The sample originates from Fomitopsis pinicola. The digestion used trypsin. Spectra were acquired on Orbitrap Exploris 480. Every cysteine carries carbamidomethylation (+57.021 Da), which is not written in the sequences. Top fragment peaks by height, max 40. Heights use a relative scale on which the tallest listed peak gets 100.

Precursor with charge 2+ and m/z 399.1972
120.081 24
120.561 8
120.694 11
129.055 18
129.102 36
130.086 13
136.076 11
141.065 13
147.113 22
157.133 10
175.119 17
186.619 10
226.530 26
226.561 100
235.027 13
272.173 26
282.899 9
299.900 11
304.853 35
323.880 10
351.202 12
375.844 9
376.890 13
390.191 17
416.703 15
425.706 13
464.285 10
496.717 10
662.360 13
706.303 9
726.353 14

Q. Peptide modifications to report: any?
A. Yes. To report: oxidation on M3.

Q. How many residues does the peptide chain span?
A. 7 residues in total.

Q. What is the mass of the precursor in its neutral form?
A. Using (m/z − 1.00728) × 2, the mass is 796.380 Da.

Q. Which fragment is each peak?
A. 129.10 = y1-H2O, 120.08 = imm(F), 147.11 = y1, 390.19 = prec-H2O²⁺, 726.35 = y6, 130.09 = y1-NH3, 351.20 = y3, 464.29 = y4

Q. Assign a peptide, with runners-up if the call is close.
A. ADM[Oxidation]LGFK 99%

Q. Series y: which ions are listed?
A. y1, y3, y4 and y6.

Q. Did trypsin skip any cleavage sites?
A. No site was missed.